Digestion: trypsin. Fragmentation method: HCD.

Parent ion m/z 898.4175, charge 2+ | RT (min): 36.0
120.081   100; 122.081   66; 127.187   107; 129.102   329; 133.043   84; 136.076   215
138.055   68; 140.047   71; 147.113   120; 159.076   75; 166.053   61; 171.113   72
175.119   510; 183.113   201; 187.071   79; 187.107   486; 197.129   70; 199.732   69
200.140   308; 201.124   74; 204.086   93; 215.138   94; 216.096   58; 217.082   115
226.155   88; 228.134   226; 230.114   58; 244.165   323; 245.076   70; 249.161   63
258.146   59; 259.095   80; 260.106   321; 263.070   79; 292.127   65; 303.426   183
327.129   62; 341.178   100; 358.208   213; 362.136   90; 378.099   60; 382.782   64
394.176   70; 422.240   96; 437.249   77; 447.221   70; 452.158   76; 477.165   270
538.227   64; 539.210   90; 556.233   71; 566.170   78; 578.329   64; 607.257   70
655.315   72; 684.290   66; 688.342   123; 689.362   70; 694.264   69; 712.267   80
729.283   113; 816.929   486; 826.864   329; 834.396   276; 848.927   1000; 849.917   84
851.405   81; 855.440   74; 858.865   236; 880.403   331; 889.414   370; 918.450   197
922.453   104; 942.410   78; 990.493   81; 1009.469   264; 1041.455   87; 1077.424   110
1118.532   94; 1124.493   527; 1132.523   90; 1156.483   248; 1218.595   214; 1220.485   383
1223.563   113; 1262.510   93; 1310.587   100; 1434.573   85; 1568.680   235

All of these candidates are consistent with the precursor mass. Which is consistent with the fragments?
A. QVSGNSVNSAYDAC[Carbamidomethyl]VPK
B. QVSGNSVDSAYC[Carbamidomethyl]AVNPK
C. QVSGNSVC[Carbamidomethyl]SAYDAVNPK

B

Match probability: 0.99
Fragment ions: y1 (147.11), y2 (244.17), y3 (358.21), y6 (688.34), y7 (851.41), y8 (922.45), y9 (1009.47), y10 (1124.49), y11 (1223.56), y12 (1310.59), y15 (1568.68), y16^2+ (834.40), b2 (228.13), y1-H2O (129.10), y2-H2O (226.16), y3-NH3 (341.18), b6-NH3 (556.23), b7-NH3 (655.32), a2 (200.14), precursor-H2O^2+ (889.41), C(cam) immonium (133.04), Y immonium (136.08)